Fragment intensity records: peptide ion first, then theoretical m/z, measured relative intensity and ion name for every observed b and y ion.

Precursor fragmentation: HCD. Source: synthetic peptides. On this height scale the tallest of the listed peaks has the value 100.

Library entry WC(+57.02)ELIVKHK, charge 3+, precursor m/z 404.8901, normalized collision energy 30
- 147.113 (39) [y1]
- 256.171 (9) [y4^2]
- 284.172 (100) [y2]
- 312.713 (9) [y5^2]
- 347.117 (14) [b2]
- 369.255 (7) [y6^2]
- 412.267 (41) [y3]
- 433.777 (6) [y7^2]
- 476.160 (25) [b3]
- 511.335 (86) [y4]
- 513.792 (59) [y8^2]
- 589.244 (9) [b4]
- 624.419 (46) [y5]
- 737.503 (35) [y6]
- 866.546 (6) [y7]

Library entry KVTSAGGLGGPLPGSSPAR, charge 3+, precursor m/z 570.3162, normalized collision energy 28
- 336.177 (54) [y7^2]
- 343.209 (3) [y3]
- 386.222 (3) [b9^2]
- 414.732 (6) [b10^2]
- 430.241 (2) [y4]
- 441.246 (2) [y9^2]
- 463.259 (6) [b11^2]
- 517.273 (4) [y5]
- 519.801 (1) [b12^2]
- 574.294 (14) [y6]
- 601.330 (3) [b7]
- 671.347 (100) [y7]
- 714.414 (4) [b8]
- 771.436 (2) [b9]
- 784.431 (3) [y8]
- 828.457 (35) [b10]
- 881.484 (3) [y9]
- 925.510 (2) [b11]
- 995.527 (1) [y11]
- 1038.594 (18) [b12]

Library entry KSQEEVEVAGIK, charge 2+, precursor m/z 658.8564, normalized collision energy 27
- 147.113 (48) [y1]
- 216.134 (19) [b2]
- 260.197 (12) [y2]
- 317.218 (32) [y3]
- 344.193 (10) [b3]
- 388.255 (32) [y4]
- 415.698 (3) [b7^2]
- 465.232 (7) [b8^2]
- 473.235 (11) [b4]
- 487.324 (29) [y5]
- 500.751 (10) [b9^2]
- 529.262 (10) [b10^2]
- 551.293 (5) [y10^2]
- 585.804 (3) [b11^2]
- 594.809 (5) [y11^2]
- 602.278 (11) [b5]
- 616.366 (26) [y6]
- 701.346 (11) [b6]
- 715.435 (27) [y7]
- 830.389 (16) [b7]
- 844.477 (29) [y8]
- 929.457 (15) [b8]
- 973.520 (34) [y9]
- 1000.495 (12) [b9]
- 1057.516 (40) [b10]
- 1101.579 (29) [y10]
- 1170.600 (29) [b11]
- 1188.611 (100) [y11]

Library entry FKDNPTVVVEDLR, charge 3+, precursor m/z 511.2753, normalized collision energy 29
- 175.119 (8) [y1]
- 276.171 (3) [b2]
- 288.203 (64) [y2]
- 301.650 (2) [b5^2]
- 316.174 (8) [y5^2]
- 352.174 (12) [b6^2]
- 365.708 (5) [y6^2]
- 391.198 (1) [b3]
- 401.708 (6) [b7^2]
- 403.230 (16) [y3]
- 451.243 (4) [b8^2]
- 505.241 (14) [b4]
- 532.273 (62) [y4]
- 602.293 (3) [b5]
- 631.341 (100) [y5]
- 703.341 (18) [b6]
- 730.409 (88) [y6]
- 802.409 (38) [b7]
- 829.478 (43) [y7]
- 901.478 (17) [b8]
- 930.525 (2) [y8]

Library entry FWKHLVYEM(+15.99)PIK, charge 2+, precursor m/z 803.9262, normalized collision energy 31
- 147.113 (37) [y1]
- 260.197 (9) [y2]
- 334.155 (85) [b2]
- 357.250 (83) [y3]
- 462.250 (13) [b3]
- 504.285 (30) [y4]
- 552.287 (4) [b8^2]
- 573.305 (52) [y9^2]
- 599.309 (15) [b4]
- 625.805 (25) [b9^2]
- 633.328 (16) [y5]
- 637.352 (56) [y10^2]
- 674.331 (4) [b10^2]
- 712.393 (45) [b5]
- 730.392 (13) [y11^2]
- 730.873 (22) [b11^2]
- 796.391 (53) [y6]
- 811.461 (43) [b6]
- 895.459 (83) [y7]
- 974.525 (12) [b7]
- 1008.543 (80) [y8]
- 1103.567 (22) [b8]
- 1145.602 (100) [y9]
- 1250.603 (27) [b9]
- 1273.697 (19) [y10]

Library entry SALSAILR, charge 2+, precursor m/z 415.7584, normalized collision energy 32
- 159.076 (25) [b2]
- 175.119 (26) [y1]
- 272.160 (9) [b3]
- 288.203 (11) [y2]
- 401.287 (17) [y3]
- 472.324 (28) [y4]
- 559.356 (100) [y5]
- 672.440 (51) [y6]
- 743.477 (2) [y7]

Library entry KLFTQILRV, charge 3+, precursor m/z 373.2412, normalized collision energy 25
- 194.139 (3) [y3^2]
- 242.186 (7) [b2]
- 250.681 (5) [y4^2]
- 274.187 (13) [y2]
- 309.684 (2) [b5^2]
- 387.271 (100) [y3]
- 389.255 (15) [b3]
- 490.302 (14) [b4]
- 500.355 (66) [y4]
- 618.361 (23) [b5]
- 628.414 (4) [y5]
- 731.445 (2) [b6]

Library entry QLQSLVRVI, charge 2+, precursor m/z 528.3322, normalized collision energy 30
- 132.102 (34) [y1]
- 231.170 (5) [y2]
- 242.150 (31) [b2]
- 370.208 (6) [b3]
- 387.271 (34) [y3]
- 407.761 (7) [y7^2]
- 462.785 (8) [b8^2]
- 486.340 (65) [y4]
- 599.424 (26) [y5]
- 686.456 (100) [y6]
- 814.515 (97) [y7]
- 924.562 (16) [b8]
- 927.599 (9) [y8]

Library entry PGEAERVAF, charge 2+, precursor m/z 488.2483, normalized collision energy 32
- 155.081 (19) [b2]
- 166.086 (9) [y1]
- 237.123 (3) [y2]
- 284.124 (10) [b3]
- 320.656 (8) [b6^2]
- 355.161 (3) [b4]
- 370.190 (5) [b7^2]
- 405.709 (8) [b8^2]
- 492.293 (6) [y4]
- 621.336 (8) [y5]
- 640.305 (4) [b6]
- 692.373 (27) [y6]
- 739.373 (2) [b7]
- 810.410 (5) [b8]
- 821.415 (26) [y7]
- 878.437 (100) [y8]

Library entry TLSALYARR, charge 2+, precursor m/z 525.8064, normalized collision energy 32
- 175.119 (100) [y1]
- 215.139 (89) [b2]
- 283.164 (6) [y4^2]
- 302.171 (26) [b3]
- 331.220 (4) [y2]
- 339.706 (8) [y5^2]
- 373.208 (18) [b4]
- 375.224 (15) [y6^2]
- 402.257 (18) [y3]
- 418.741 (88) [y7^2]
- 475.283 (46) [y8^2]
- 486.292 (12) [b5]
- 565.320 (42) [y4]
- 649.356 (3) [b6]
- 678.405 (26) [y5]
- 720.393 (1) [b7]
- 749.442 (22) [y6]
- 836.474 (88) [y7]
- 876.494 (44) [b8]

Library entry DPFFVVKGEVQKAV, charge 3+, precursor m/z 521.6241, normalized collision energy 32
- 118.086 (31) [y1]
- 159.113 (6) [y3^2]
- 189.123 (45) [y2]
- 213.087 (92) [b2]
- 317.218 (52) [y3]
- 360.155 (59) [b3]
- 429.756 (52) [y8^2]
- 445.277 (20) [y4]
- 479.290 (45) [y9^2]
- 507.224 (16) [b4]
- 528.824 (83) [y10^2]
- 602.358 (100) [y11^2]
- 606.292 (17) [b5]
- 675.893 (59) [y12^2]
- 730.409 (66) [y7]
- 858.504 (48) [y8]
- 957.573 (33) [y9]